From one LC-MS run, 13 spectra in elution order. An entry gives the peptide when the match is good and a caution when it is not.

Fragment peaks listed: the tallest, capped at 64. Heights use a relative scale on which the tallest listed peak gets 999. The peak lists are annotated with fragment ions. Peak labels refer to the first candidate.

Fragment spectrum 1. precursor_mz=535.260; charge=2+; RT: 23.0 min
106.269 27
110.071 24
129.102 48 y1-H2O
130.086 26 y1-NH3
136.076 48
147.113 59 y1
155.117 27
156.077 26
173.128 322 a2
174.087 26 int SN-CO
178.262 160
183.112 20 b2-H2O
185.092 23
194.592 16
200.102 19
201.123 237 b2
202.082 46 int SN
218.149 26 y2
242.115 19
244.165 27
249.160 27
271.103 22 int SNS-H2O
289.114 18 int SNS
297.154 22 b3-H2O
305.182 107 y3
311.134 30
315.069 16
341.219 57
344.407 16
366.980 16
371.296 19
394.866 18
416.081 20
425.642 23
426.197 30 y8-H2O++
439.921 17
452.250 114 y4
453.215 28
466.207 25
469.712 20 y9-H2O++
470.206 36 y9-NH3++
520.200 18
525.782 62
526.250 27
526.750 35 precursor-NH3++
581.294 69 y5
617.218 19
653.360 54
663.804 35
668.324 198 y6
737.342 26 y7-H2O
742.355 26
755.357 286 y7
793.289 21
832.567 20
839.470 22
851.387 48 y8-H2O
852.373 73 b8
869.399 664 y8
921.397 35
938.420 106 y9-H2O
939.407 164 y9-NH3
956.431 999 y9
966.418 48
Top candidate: ISNSSEFSAK
Match confidence: high, 99%
Mods: none
Formula: C45H72N12O18
Order not shown by the fragments: none

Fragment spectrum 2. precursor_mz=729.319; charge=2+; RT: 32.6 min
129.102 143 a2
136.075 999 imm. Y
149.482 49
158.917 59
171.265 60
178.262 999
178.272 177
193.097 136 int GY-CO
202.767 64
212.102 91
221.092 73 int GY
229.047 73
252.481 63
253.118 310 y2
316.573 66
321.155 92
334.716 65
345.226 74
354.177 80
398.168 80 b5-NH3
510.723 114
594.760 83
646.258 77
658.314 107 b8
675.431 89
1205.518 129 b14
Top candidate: GVGSNAATSQM(ox)AGGYA
Match confidence: low, 60%
Competing matches: something else - low, 40%

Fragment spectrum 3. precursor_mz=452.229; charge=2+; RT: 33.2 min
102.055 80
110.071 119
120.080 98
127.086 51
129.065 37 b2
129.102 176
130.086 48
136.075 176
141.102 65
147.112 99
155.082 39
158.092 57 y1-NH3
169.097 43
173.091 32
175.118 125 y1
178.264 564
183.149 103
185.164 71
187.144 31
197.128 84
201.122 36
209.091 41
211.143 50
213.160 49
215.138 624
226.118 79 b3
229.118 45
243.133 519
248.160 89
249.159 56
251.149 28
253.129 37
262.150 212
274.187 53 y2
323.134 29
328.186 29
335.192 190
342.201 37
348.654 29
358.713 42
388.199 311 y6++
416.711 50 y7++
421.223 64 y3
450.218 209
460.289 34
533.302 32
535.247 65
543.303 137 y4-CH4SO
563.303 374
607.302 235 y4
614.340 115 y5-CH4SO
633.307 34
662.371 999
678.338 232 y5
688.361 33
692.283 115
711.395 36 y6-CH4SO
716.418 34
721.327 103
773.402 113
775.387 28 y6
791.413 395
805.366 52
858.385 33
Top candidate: AGPAWM(ox)VR
Match confidence: high, 99%
Mods: oxidation on M6
Formula: C40H62N12O10S
Order not shown by the fragments: none
Apparently also in the isolation window: LEVLDSTK (2+, m/z 452.75): y1 (147.112); b2 (243.133); y2 (248.160); y3 (335.192); b3 (342.201); y4 (450.218); y5 (563.303); y6 (662.371); y7 (791.413)

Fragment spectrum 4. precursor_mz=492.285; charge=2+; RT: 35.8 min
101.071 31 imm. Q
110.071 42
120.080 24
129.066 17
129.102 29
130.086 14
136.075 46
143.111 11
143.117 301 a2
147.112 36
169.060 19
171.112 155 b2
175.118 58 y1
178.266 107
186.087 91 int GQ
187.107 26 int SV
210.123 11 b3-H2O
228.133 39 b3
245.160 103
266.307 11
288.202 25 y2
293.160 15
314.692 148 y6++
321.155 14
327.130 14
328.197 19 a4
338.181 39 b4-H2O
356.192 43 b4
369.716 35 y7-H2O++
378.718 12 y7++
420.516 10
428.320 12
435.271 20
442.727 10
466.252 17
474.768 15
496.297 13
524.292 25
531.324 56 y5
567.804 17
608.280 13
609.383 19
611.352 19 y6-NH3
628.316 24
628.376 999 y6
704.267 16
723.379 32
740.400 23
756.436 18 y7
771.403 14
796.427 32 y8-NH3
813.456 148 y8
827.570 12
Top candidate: GLGQPGSVLR
Match confidence: high, 99%
Mods: none
Formula: C42H74N14O13
Order not shown by the fragments: G1-L2, G6-V8

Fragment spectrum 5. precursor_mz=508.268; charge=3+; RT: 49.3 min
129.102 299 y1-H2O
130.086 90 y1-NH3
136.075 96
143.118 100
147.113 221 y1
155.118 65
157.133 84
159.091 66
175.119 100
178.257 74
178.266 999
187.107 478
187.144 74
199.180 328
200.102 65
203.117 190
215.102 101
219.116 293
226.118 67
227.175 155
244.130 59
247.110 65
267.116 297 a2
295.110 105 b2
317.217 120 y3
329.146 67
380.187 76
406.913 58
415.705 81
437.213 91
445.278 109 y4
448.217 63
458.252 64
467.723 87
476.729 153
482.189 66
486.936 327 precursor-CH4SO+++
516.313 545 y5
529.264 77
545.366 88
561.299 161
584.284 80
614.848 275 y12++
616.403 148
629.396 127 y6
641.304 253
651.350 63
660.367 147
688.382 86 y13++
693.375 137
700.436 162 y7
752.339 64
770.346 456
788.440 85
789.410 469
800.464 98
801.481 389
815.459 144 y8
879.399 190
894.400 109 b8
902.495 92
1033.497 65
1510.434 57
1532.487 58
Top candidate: M(ox)FGIDKDAIAQAVK
Match confidence: high, 99%
Mods: oxidation on M1
Formula: C67H111N17O21S
Order not shown by the fragments: G3-K6, A12-V13

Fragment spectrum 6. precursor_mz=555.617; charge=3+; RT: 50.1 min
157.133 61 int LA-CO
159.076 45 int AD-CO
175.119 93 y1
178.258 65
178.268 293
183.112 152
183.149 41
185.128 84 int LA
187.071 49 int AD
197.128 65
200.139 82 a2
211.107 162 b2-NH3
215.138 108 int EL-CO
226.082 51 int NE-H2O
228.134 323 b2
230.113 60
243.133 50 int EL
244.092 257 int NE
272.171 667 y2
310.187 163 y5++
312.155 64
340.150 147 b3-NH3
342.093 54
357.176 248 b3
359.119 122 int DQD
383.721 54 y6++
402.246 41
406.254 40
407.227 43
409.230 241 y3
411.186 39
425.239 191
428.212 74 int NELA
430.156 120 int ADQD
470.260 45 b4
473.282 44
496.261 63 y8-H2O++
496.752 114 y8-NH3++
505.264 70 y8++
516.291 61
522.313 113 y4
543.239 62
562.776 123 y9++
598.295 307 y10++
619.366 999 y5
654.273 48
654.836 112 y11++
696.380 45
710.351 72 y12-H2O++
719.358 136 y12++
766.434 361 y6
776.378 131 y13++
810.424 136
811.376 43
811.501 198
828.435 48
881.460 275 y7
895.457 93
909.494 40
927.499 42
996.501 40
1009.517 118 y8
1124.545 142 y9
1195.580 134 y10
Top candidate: LNELADQDFPLHPR
Match confidence: high, 99%
Mods: none
Formula: C74H113N21O23
Order not shown by the fragments: none

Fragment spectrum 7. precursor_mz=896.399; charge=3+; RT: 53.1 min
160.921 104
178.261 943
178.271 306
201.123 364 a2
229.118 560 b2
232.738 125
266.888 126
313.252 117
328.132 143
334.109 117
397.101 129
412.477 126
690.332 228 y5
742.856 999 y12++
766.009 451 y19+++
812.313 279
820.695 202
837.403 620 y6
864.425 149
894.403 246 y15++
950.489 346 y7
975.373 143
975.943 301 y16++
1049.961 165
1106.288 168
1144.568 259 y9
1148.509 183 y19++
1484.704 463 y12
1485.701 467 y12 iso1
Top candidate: VEYPTM(ox)YSTDPENGHIFNC(cam)IQR
Match confidence: fairly high, 90%
Mods: oxidation on M6 and carbamidomethylation on C19
Formula: C116H171N31O39S2
Order not shown by the fragments: V1-E2, P4-M6, S8-D10, P11-N13, G14-H15, N18-R22

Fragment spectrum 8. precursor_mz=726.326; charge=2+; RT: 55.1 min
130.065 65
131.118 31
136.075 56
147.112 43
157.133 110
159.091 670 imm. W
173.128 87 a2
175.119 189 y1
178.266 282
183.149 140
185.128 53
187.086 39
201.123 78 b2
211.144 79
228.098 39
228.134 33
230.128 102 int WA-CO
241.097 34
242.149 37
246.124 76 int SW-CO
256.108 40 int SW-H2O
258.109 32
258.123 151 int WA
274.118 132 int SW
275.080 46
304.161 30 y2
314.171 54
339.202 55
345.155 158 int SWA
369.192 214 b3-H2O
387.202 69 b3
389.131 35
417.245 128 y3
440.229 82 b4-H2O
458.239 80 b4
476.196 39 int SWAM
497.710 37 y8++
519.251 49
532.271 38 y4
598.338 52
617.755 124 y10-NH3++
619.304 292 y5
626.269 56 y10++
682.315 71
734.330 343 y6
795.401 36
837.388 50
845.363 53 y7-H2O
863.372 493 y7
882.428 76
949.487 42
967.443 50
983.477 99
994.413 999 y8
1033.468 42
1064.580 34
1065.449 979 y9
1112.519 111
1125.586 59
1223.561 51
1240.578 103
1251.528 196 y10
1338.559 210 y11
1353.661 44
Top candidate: ISWAMEDSDLER
Match confidence: high, 99%
Mods: none
Formula: C61H94N16O23S
Order not shown by the fragments: none

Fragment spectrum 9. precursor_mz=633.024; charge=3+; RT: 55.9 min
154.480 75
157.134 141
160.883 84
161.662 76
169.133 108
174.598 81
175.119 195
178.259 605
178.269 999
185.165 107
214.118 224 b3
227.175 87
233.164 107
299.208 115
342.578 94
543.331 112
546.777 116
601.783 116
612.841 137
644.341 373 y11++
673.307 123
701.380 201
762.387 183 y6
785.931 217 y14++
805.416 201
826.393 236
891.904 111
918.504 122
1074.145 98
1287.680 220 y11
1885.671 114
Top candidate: AAAIAVLPVTLDTPM(ox)NRK
Match confidence: low, 60%
Competing matches: something else - low, 40%

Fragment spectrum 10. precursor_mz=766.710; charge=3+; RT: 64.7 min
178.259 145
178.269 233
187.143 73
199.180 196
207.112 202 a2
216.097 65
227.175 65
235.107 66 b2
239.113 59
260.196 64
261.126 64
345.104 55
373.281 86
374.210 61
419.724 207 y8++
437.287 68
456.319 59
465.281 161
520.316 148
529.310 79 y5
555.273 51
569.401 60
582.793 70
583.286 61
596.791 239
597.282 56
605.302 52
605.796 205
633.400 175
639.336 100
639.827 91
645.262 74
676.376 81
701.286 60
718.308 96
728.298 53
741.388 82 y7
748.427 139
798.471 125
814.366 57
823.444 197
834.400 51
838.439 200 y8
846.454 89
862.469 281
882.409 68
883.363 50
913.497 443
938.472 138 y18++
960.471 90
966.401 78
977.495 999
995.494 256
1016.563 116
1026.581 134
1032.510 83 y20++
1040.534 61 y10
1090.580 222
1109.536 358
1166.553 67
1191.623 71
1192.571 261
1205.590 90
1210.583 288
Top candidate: SFSTGADLGHWVTTPPDIPGSR
Match confidence: fairly high, 90%
Mods: none
Formula: C102H152N28O33
Order not shown by the fragments: S1-F2, S3-T4, G5-V12, P16-D17, I18-R22

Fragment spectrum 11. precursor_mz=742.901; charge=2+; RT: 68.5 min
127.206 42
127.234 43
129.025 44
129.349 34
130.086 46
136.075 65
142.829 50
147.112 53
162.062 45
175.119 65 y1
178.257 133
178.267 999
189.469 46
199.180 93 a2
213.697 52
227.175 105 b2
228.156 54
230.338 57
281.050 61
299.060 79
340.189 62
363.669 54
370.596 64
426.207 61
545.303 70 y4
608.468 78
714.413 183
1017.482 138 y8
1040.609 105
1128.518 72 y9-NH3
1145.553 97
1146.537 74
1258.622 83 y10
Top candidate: LLIQDLEDIEQR
Match confidence: fairly high, 90%
Mods: none
Formula: C64H109N17O23
Order not shown by the fragments: I3-Q4, D5-D8, I9-Q11

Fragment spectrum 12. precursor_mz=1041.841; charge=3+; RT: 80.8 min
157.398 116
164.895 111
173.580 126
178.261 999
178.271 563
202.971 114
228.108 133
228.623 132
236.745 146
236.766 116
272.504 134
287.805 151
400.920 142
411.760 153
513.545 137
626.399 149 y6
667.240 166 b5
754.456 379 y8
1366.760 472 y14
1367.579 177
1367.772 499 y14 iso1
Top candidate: M(ox)DQFEGPPANYINTYPTDLSVGAGPAILR
Match confidence: low, 60%
Competing matches: something else - low, 40%

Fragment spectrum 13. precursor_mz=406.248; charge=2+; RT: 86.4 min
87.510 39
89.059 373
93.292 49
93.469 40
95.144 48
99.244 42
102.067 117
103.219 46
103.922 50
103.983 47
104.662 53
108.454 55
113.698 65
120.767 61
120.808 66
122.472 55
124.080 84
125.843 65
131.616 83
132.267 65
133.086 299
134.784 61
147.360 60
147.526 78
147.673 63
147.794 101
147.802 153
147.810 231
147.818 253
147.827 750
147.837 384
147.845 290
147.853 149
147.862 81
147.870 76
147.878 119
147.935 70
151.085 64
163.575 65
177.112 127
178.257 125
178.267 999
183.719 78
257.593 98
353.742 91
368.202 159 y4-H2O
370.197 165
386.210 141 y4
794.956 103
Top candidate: RVLGGPGR
Match confidence: low, 60%
Competing matches: something else - low, 40%

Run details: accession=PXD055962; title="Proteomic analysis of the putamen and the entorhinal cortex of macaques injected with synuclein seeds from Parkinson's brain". Baboons were injected in the striatum with small or large alpha-synuclein proteopathic seeds purified from Parkinson's disease brains to study prion-like spreading in primates. Proteomics of the putamen (local) and entorhinal cortex (distant) was performed to assess temporal and spatial responses to seed injection. Putamen and entorhinal cortex patches lysed in RIPA; 5 µg protein short SDS-PAGE, in-gel trypsin digestion, peptide extraction; label-free LC-MS/MS on Orbitrap Fusion Lumos. The sample: organism: Papio (baboon). The protease used was trypsin. Spectra were acquired by HCD fragmentation; the instrument was Orbitrap Fusion Lumos.